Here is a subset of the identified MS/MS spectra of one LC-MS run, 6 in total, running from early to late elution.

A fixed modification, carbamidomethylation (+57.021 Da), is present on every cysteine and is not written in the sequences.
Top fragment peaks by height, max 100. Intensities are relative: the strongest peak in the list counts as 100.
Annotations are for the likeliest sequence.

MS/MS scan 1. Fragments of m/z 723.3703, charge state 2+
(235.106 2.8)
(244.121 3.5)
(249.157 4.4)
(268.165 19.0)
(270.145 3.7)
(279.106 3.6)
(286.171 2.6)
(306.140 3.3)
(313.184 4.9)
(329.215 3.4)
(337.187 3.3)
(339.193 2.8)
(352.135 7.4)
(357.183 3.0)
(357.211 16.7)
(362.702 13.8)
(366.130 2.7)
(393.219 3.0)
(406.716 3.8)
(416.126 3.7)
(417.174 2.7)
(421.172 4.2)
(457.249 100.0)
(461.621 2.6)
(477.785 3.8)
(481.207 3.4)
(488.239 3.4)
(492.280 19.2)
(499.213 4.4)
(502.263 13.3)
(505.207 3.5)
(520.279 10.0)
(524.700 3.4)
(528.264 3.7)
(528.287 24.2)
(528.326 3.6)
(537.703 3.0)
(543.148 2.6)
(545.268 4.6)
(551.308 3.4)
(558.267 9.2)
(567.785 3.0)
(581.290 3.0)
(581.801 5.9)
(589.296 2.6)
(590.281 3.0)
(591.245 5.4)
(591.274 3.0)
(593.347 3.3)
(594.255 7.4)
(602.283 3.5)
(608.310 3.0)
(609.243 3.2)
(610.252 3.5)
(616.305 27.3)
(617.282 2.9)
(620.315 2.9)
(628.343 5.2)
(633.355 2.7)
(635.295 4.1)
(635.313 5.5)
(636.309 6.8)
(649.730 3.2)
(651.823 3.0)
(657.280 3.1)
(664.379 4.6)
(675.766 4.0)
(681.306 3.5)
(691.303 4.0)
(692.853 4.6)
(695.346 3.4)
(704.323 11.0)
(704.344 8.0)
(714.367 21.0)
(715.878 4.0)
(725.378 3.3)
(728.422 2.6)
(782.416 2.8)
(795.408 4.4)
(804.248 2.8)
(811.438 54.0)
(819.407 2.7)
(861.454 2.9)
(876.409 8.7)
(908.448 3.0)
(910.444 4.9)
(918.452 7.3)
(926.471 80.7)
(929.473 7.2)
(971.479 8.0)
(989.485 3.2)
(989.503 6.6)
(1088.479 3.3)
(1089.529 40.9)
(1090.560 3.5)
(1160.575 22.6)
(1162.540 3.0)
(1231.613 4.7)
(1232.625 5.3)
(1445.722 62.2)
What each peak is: {"457.25": "y(4)", "528.29": "y(5) +A", "362.70": "y(7)(2+) +PV", "811.44": "y(8) +S", "926.47": "y(9) +D", "1089.53": "y(10) +Y", "545.27": "y(10)(2+)", "1160.58": "y(11) +A", "1231.61": "y(12) +A", "616.31": "y(12)(2+)", "286.17": "b(3) +LTA", "357.21": "b(4) +A", "520.28": "b(5) +Y", "635.30": "b(6) +D", "918.45": "b(9) +SPV", "989.49": "b(10) +A", "908.45": "y(9)-H2O", "268.17": "b(3)-H2O", "502.26": "b(5)-H2O", "617.28": "b(6)-H2O", "704.32": "b(7)-H2O", "971.48": "b(10)-H2O", "329.22": "a(4)", "492.28": "a(5)", "714.37": "p-H2O(2+)", "235.11": "int AY", "366.13": "int YDS", "421.17": "int AAYD", "1232.63": "y(12) M+1"}
Potential peptides:
1. LTAAYDSPVAPGQR	99%
Modifications: none; Monoisotopic mass: 1444.7310 Da

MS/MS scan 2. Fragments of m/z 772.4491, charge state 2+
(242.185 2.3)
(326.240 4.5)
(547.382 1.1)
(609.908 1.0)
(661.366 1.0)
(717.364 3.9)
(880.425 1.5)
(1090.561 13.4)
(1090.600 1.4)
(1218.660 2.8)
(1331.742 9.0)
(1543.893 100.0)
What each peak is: {"717.36": "y(9)", "880.43": "y(10) +Y", "1090.56": "y(12) +PL", "1218.66": "y(13) +K", "1331.74": "y(14) +L", "326.24": "b(3) +IVL", "1543.89": "p"}
Potential peptides:
1. IVLKPLYGGGGSGVAR	90%
Modifications: none; Monoisotopic mass: 1542.8882 Da

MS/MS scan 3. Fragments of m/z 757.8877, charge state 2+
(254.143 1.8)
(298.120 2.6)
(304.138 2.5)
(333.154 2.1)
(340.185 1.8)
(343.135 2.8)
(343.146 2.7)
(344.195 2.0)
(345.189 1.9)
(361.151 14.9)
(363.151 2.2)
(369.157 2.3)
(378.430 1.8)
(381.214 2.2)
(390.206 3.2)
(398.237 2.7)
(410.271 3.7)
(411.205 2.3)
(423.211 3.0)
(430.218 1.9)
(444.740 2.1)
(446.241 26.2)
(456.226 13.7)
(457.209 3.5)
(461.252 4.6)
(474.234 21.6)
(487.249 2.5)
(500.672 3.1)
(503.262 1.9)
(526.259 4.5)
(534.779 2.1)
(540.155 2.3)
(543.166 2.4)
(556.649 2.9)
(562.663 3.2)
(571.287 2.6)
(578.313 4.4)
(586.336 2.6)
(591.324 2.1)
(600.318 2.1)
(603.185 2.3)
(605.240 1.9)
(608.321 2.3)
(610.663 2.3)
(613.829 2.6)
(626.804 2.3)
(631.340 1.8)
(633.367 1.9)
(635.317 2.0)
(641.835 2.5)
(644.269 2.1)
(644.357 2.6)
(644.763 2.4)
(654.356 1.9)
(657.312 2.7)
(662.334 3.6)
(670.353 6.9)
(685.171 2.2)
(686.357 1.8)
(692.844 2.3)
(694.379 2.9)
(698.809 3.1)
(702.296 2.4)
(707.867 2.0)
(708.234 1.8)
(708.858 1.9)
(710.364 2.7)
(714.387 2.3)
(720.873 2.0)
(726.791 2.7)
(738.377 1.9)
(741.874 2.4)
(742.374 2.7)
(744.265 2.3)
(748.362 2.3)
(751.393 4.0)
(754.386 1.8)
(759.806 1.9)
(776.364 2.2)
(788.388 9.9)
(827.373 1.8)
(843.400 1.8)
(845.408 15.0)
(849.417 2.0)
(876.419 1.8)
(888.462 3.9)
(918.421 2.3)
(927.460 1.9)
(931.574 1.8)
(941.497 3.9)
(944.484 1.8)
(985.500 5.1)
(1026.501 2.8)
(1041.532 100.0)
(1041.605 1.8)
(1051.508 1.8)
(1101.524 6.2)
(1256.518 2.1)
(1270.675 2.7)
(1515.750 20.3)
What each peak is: {"390.21": "y(4)", "788.39": "y(8)", "845.41": "y(9) +G", "423.21": "y(9)(2+)", "944.48": "y(10) +V", "1041.53": "y(11) +P", "641.84": "y(14)(2+) +AGL", "304.14": "b(3) +TMA", "361.15": "b(4) +G", "474.23": "b(5) +L", "571.29": "b(6) +P", "670.35": "b(7) +V", "927.46": "y(10)-NH3", "343.15": "b(4)-H2O", "456.23": "b(5)-H2O", "446.24": "a(5)"}
Potential peptides:
1. TMAGLPVGPSVDTGGR	98%
Modifications: none; Monoisotopic mass: 1513.7559 Da

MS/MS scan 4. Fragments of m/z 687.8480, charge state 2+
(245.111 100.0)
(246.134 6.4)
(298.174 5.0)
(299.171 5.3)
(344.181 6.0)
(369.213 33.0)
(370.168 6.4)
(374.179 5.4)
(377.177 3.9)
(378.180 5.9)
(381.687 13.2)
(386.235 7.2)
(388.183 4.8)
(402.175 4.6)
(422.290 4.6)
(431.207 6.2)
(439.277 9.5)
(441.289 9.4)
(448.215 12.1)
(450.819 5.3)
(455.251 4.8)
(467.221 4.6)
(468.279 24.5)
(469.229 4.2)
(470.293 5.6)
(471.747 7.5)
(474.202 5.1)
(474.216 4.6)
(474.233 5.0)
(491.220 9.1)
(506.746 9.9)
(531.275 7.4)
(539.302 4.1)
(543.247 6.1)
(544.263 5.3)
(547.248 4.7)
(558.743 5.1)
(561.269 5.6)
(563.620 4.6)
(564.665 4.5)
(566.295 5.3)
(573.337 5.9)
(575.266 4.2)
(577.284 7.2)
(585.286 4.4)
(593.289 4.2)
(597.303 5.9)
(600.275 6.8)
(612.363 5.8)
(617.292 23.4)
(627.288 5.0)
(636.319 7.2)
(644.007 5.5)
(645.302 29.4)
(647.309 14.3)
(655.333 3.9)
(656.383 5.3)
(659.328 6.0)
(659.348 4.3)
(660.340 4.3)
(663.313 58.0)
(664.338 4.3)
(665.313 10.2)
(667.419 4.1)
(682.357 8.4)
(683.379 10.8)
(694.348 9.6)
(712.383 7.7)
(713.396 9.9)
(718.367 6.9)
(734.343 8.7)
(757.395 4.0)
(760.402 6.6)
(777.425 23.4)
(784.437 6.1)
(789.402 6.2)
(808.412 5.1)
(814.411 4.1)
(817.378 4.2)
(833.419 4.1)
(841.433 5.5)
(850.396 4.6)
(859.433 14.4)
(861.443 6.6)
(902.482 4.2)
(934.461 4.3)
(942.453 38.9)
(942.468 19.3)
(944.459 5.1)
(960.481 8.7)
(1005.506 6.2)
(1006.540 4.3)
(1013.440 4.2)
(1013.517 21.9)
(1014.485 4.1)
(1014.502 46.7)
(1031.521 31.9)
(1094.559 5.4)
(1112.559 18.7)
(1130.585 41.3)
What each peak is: {"245.11": "y(2) +PE", "344.18": "y(3) +V", "712.38": "y(7)", "377.18": "b(4)", "448.22": "b(5) +A", "663.31": "b(8) +SGA", "859.43": "b(10) +PV", "960.48": "b(11) +T", "1031.52": "b(12) +A", "1130.59": "b(13) +V", "645.30": "b(8)-H2O", "841.43": "b(10)-H2O", "942.47": "b(11)-H2O", "1013.52": "b(12)-H2O", "1112.56": "b(13)-H2O", "298.17": "int PVT", "369.21": "int APVT", "468.28": "int PVTAV"}
Potential peptides:
1. ATFGASGAPVTAVPE	99%
Modifications: none; Monoisotopic mass: 1373.6827 Da

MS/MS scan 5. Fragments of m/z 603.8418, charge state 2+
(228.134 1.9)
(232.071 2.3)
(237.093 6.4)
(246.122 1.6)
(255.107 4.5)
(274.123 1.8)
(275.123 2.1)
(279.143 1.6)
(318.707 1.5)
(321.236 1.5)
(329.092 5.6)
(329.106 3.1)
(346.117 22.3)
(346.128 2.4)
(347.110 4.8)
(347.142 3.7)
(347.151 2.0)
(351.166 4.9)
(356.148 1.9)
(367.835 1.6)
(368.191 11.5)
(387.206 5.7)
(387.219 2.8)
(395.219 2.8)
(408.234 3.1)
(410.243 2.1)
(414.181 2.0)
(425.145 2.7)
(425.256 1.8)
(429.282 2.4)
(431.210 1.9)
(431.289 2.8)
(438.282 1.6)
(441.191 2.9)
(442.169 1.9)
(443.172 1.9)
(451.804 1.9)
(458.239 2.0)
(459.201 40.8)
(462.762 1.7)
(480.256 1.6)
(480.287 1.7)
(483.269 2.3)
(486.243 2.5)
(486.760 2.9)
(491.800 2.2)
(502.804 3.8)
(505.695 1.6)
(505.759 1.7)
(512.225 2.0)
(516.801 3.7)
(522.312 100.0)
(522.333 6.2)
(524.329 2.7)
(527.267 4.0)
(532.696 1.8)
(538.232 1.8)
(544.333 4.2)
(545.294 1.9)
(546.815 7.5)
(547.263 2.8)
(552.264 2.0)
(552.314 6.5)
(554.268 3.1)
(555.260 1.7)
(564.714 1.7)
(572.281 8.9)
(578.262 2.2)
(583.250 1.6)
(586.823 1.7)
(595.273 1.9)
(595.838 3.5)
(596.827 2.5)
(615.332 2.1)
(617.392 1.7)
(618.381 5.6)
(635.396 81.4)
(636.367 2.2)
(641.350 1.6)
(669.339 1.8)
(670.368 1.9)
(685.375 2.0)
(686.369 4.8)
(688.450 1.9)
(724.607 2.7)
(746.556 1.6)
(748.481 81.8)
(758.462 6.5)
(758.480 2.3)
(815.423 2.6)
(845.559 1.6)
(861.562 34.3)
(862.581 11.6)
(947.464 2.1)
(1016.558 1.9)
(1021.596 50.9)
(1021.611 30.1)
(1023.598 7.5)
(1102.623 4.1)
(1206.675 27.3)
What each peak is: {"425.26": "y(3) +LHR", "522.31": "y(4) +P", "635.40": "y(5) +L", "748.48": "y(6) +I", "861.56": "y(7) +L", "431.29": "y(7)(2+)", "1021.60": "y(8) +C", "546.82": "y(9)(2+) +A", "346.12": "b(3) +NAC", "459.20": "b(4) +L", "572.28": "b(5) +I", "685.38": "b(6) +L", "408.23": "y(3)-NH3", "329.09": "b(3)-NH3", "441.19": "b(4)-H2O", "442.17": "b(4)-NH3", "554.27": "b(5)-H2O", "555.26": "b(5)-NH3", "1206.68": "p", "274.12": "int CL", "387.21": "int CLI", "458.24": "int ACLI"}
Potential peptides:
1. NACLILPLHR	99%
Modifications: only the fixed ones; Monoisotopic mass: 1205.6703 Da

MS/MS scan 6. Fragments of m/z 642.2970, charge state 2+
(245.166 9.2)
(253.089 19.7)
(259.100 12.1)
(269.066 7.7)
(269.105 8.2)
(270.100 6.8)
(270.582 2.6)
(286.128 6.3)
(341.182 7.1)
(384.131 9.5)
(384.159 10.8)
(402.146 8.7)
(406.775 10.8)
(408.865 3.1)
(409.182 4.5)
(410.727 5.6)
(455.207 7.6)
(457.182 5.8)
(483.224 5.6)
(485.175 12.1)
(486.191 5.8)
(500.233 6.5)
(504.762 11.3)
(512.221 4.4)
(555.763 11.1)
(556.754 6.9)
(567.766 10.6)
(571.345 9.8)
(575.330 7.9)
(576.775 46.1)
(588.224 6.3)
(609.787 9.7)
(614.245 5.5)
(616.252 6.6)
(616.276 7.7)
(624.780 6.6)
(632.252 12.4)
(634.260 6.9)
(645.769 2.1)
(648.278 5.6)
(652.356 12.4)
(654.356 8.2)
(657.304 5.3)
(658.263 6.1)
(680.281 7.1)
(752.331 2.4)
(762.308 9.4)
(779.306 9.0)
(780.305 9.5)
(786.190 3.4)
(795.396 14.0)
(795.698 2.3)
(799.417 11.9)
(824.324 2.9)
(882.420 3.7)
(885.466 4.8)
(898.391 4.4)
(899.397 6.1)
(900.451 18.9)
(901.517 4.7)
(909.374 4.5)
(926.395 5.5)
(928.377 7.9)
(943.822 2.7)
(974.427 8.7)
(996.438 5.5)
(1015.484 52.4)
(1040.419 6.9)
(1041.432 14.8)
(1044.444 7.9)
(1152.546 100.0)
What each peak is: {"652.36": "y(5)", "799.42": "y(6) +F", "900.45": "y(7) +T", "1015.48": "y(8) +D", "1152.55": "y(9) +H", "576.78": "y(9)(2+)", "269.11": "b(2) +MH", "384.13": "b(3) +D", "485.18": "b(4) +T", "632.25": "b(5) +F", "779.31": "b(6) +F", "926.40": "b(7) +F", "1040.42": "b(8) +N", "341.18": "y(3)-NH3", "567.77": "y(9)-H2O(2+)", "614.25": "b(5)-H2O", "457.18": "a(4)", "898.39": "a(7)", "253.09": "int HD"}
Potential peptides:
1. MHDTFFFNPK	99%
Modifications: none; Monoisotopic mass: 1282.5805 Da

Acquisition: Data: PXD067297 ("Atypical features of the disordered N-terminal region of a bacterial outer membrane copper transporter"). Taxonomy: Caulobacter vibrioides NA1000. The sample: strain: NA1000; medium: PYE. Protease for the digest: trypsin. Instrument: timsTOF Pro.